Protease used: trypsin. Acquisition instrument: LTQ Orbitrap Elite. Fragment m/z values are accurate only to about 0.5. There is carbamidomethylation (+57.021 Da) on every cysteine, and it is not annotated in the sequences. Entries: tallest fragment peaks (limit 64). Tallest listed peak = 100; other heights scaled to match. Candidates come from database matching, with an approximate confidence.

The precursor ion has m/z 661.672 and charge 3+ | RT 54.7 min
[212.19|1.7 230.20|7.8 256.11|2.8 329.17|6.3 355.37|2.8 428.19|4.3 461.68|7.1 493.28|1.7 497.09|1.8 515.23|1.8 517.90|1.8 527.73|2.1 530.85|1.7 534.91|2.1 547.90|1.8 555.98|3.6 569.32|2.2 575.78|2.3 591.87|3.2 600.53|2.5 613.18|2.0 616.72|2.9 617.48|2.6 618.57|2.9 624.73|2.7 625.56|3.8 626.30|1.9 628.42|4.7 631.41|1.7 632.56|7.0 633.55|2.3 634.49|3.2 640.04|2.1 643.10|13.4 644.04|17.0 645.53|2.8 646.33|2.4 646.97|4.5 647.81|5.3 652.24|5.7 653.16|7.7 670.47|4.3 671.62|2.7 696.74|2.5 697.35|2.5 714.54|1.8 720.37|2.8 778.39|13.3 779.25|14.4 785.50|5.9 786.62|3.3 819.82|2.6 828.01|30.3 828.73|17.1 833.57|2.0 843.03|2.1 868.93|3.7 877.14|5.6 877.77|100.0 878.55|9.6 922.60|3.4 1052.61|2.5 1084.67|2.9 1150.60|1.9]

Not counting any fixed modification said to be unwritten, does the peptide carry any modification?
No.

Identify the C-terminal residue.
Arginine (R)

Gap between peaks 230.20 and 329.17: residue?
That is a gap of 98.97, so it matches valine (V) (residue mass 99.07).

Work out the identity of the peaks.
670.47 y6, 785.50 y7, 922.60 y8, 461.68 y8++, 1150.60 y10, 575.78 y10++, 632.56 y11++, 778.39 y13++, 828.01 y14++, 877.77 y15++, 230.20 b2, 329.17 b3, 428.19 b4, 720.37 b6, 779.25 b14-H2O++, 786.62 y7 isotope

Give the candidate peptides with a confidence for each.
TKVVYEIVEHDGGFAYR
Estimated confidence: 99%

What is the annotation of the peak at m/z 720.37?
m/z 720.37 is labelled b6, which refers to the first 6 residues (TKVVYE), charge 1+.

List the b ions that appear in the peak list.
b2, b3, b4 and b6.